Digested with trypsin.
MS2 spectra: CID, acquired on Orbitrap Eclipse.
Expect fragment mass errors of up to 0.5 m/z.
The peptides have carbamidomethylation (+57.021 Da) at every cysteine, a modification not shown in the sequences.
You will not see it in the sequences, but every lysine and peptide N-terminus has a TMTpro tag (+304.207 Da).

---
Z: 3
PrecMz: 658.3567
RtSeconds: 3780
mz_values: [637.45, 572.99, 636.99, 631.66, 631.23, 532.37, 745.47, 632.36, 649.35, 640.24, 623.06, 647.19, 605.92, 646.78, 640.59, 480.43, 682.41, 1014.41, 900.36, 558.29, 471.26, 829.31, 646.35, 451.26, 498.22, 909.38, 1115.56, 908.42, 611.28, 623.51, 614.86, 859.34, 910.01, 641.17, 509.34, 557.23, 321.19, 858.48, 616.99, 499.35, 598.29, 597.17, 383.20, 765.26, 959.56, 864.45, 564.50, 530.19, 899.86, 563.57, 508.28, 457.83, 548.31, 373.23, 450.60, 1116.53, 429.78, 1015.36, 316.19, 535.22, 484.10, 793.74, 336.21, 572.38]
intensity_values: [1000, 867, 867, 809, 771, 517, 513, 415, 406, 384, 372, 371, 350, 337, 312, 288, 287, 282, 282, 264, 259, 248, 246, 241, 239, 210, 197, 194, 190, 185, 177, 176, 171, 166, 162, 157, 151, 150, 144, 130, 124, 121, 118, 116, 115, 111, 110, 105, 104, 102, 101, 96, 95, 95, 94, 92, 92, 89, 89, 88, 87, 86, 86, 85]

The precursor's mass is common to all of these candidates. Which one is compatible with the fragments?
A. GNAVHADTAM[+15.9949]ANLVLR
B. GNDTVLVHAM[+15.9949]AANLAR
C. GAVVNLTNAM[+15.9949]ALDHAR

C = GAVVNLTNAM[+15.9949]ALDHAR.

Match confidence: very strong
Fragment assignments:
- y3+, 383.20
- y8++, 450.60
- y4+, 498.22
- b3+, 532.37
- y10++, 558.29
- b9++, 572.99
- y5+, 611.28
- y11++, 614.86
- b4+, 631.23
- b10-H2O++, 637.45
- b10++, 646.78
- y6+, 682.41
- b5+, 745.47
- y7+, 829.31
- b6+, 858.48
- b14++, 864.45
- b15++, 899.86
- y8+, 900.36
- b7+, 959.56
- y9+, 1014.41
- y9+ iso1, 1015.36
- y10+, 1115.56
- y10+ iso1, 1116.53